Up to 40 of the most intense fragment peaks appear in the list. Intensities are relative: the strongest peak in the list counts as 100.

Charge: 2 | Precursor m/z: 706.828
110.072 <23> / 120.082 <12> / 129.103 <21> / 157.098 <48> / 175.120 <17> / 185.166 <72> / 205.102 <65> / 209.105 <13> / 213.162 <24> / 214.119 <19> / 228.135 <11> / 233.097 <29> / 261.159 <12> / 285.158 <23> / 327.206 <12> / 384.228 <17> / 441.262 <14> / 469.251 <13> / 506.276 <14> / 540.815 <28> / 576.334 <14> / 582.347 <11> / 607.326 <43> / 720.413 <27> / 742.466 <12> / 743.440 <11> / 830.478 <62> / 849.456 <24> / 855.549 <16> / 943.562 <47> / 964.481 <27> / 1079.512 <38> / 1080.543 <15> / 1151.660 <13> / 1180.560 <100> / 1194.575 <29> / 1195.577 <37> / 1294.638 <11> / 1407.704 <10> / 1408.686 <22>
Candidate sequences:
  TMTDDEITSMLR, probability 0.99
Modified residues: none
Chemical formula: C56H97N15O23S2
Matched intensity: 36%
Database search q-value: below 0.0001
Protein: Transcriptional regulator (C3Y92_16145, A0A4P6HN57)
Protein positions: 20-31
Peak assignments: y10 (1180.560); a2 (205.102); y5 (607.326); y9 (1079.512); b2 (233.097); y8 (964.481); y6 (720.413); y7 (849.456); y1 (175.120); y4 (506.276)

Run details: The sample: material: cells; genotype: wild type; treatment: electron donor: ethanol; dose: 20 mM; medium: sulfate basal medium with cobalt and vitamin B12; time: mid-exponential phase. The protease here was trypsin. Instrument and fragmentation method: Orbitrap Exploris 480, HCD.